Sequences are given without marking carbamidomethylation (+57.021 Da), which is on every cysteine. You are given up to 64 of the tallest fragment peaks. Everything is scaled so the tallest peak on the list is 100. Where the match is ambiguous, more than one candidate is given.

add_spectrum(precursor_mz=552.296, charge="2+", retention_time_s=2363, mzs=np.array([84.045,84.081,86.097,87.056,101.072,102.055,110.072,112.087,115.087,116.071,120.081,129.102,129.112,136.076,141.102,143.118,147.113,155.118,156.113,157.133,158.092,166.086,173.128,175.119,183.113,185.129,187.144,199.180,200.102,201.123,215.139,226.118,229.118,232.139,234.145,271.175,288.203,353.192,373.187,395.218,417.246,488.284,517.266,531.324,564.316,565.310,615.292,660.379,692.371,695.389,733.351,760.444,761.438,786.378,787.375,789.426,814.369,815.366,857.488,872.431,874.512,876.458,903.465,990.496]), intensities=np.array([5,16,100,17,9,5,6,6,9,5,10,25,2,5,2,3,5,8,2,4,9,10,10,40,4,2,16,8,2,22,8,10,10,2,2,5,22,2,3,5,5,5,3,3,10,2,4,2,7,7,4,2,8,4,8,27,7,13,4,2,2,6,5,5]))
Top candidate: LSNPQFIER
P(correct): 95%
Lower-ranked matches: n/a
Mods: none | Formula: C49H78N14O15 | Theoretical neutral mass: 1102.5771 Da | Share of listed intensity explained: 54% | Bonds covered: 7 of 8 | From protein: Valine--tRNA ligase (valS, A0A1I7NEK1) | Measured neutral mass: 1102.577 Da | Order taken from the database: I7-E8
Peak labels: L/I immonium 86.097 | y1 175.119 | y6 789.426 | b2 201.123 | N immonium 87.056 | F immonium 120.081 | a2 173.128 | y4 564.316 | int(PQ) 226.118 | y1-NH3 158.092 | Q immonium 101.072 | y5 692.371 | R-NH3 immonium 112.087 | E-H2O immonium 84.045 | E immonium 102.055 | y8 990.496 | y7 903.465 | y6++ 395.218 | y3 417.246 | b2-H2O 183.113 | int(PQF) 373.187 | R immonium 129.112

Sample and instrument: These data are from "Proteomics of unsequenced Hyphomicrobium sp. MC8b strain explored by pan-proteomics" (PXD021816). Sample from Hyphomicrobium sp. MC8b. The sample: strain: MC8b; material: cells; medium: mineral minimal medium; time: exponential phase; genome: PRJEB40967. Protease: trypsin. Instrument of acquisition: Q Exactive HF.